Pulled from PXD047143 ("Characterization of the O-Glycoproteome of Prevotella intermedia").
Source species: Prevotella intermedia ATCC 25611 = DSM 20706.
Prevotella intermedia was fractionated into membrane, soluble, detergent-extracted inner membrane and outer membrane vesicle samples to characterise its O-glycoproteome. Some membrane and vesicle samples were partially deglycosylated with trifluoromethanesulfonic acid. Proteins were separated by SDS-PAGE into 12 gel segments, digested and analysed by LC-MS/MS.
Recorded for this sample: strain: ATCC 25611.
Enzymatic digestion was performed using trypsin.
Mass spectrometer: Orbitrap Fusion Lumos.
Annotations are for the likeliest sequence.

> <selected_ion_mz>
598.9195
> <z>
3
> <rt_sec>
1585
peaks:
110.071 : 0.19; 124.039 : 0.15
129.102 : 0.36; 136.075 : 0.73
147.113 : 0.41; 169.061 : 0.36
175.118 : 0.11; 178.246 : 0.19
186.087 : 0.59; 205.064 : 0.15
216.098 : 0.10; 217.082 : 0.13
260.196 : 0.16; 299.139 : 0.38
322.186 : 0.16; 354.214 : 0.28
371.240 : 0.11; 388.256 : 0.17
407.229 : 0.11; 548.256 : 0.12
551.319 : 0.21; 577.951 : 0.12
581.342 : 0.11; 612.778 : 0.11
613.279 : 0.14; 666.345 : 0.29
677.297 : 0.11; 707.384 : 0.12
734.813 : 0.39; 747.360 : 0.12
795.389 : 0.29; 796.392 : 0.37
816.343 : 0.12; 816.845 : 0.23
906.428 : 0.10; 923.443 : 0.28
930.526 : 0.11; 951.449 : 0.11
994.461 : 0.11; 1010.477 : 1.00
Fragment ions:
175.12	y1
322.19	y2
707.38	y6
951.45	y8
548.26	y10(2+)
612.78	y11(2+)
677.30	y12(2+)
734.81	y13(2+)
816.34	y14(2+)
299.14	a2
136.08	immonium Y
613.28	y11(2+) M+1
816.85	y14(2+) M+1
Top candidate: YYDEEGSDEGKAEFR [0.99]
Calculated monoisotopic mass: 1793.7380 Da
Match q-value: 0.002
Observed mass: 1793.737 Da
Stretches of unproven order: G6-S7, D8-E9, G10-E13